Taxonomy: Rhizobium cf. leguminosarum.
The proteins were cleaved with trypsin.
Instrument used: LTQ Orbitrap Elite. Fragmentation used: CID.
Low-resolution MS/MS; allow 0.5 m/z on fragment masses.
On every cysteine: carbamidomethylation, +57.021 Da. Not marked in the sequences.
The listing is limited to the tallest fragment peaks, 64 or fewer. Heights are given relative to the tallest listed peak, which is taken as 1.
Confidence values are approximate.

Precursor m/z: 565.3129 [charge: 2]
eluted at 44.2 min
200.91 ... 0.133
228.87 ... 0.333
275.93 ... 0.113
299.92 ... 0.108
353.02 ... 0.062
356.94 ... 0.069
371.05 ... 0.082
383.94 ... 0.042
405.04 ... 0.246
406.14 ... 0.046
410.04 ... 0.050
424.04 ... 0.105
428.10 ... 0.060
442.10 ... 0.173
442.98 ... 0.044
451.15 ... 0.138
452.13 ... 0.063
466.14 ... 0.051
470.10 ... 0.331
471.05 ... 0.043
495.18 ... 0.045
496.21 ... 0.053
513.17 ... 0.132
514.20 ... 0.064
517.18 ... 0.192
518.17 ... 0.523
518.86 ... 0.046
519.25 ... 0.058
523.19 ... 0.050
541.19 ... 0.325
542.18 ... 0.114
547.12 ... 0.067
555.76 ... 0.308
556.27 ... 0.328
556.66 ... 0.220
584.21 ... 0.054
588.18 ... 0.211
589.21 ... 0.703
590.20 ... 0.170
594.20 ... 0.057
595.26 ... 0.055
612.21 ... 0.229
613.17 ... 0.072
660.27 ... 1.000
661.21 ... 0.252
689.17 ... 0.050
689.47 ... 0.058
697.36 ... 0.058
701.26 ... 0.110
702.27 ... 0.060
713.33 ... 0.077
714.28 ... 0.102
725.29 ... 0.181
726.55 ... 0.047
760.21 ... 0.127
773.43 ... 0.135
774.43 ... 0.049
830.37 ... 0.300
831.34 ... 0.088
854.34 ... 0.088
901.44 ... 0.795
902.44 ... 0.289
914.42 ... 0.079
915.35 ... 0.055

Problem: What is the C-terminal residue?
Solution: R (arginine).

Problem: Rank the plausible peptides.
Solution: VEAGLAAIETR
Confidence in the match: 99%

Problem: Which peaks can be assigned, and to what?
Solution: 200.91 (a2+), 228.87 (b2+), 275.93 (y2+), 299.92 (b3+), 356.94 (b4+), 405.04 (y3+), 406.14 (y3+ iso1), 442.10 (y9-H2O++ or a5+), 451.15 (y9++), 470.10 (b5+), 471.05 (b5+ iso1), 513.17 (a6+), 518.17 (y4+), 523.19 (b6-H2O+), 541.19 (b6+), 542.18 (b6+ iso1), 556.27 (precursor-H2O++), 584.21 (a7+), 589.21 (y5+), 590.20 (y5+ iso1), 594.20 (b7-H2O+), 612.21 (b7+), 613.17 (b7+ iso1), 660.27 (y6+), 661.21 (y6+ iso1), 725.29 (b8+), 773.43 (y7+), 774.43 (y7+ iso1), 830.37 (y8+), 831.34 (y8+ iso1), 854.34 (b9+), 901.44 (y9+), 902.44 (y9+ iso1)

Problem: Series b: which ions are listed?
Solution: b2, b3, b4, b5, b6, b7, b8 and b9.

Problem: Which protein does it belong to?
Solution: Apolipoprotein A1/A4/E domain-containing protein (A4A59_27465, A0A154IEI9, Rhizobium leguminosarum), residues 1396 to 1406 (shared; other genes: 12).

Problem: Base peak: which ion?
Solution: Ion y6+ is the peak at m/z 660.27: the last 6 residues (AAIETR), charge 1+.

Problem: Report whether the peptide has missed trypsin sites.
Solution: No.